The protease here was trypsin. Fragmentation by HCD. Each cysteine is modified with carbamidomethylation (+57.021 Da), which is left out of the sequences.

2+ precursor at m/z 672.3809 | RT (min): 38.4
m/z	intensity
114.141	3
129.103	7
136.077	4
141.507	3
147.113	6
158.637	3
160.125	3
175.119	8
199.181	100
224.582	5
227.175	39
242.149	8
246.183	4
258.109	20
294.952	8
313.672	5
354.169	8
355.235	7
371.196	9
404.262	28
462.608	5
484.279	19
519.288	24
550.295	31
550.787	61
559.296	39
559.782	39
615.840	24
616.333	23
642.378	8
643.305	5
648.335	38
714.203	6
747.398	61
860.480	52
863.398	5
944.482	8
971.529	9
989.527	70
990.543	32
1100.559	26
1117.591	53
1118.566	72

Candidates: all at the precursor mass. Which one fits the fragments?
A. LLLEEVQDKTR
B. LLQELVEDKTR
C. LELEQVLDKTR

Choose B, LLQELVEDKTR.

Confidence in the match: high
Matched peaks: a2+ at 199.181, y8+ at 989.527, y9-NH3++ at 550.787, y6+ at 747.398, y9+ at 1117.591, y7+ at 860.480, y9++ at 559.296, b2+ at 227.175, y5+ at 648.335, y9-H2O++ at 550.295, y3+ at 404.262, y9-NH3+ at 1100.559, y10++ at 615.840, y4+ at 519.288, int. QE at 258.109, b4+ at 484.279, y8-H2O+ at 971.529, int. LQE at 371.196, y1+ at 175.119, int. LQ at 242.149, b3+ at 355.235